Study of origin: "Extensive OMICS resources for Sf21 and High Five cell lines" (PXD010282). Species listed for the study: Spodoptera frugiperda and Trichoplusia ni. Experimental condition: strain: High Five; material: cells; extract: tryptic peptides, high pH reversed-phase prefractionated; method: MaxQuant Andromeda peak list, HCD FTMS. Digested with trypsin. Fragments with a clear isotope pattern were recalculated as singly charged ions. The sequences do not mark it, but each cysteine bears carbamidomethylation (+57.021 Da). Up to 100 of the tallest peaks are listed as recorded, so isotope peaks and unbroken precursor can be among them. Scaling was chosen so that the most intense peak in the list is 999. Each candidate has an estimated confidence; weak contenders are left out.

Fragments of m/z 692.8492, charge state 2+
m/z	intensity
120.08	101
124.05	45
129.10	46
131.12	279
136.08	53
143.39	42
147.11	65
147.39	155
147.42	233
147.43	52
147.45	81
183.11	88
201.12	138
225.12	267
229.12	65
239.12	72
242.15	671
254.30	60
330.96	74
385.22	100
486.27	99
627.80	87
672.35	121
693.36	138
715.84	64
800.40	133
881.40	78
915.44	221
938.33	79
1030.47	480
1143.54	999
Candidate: LQIDDGAWTHTK - 99%
Elemental formula: C61H93N17O20
Matched intensity: 70%
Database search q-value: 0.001
Protein's organism: Trichoplusia ni
Neutral mass: 1383.684 Da
Order not shown by the fragments: L1-Q2, G6-A7, H10-T11
Fragment ions:
y1 147.11
y3 385.22
y4 486.27
y5 672.35
y7 800.40
y8 915.44
y9 1030.47
y10 1143.54
b2 242.15
y1-H2O 129.10
y11-NH3^2+ 627.80
b2-NH3 225.12
b8-H2O 881.40
internal ID-CO 201.12
internal ID 229.12
internal TH 239.12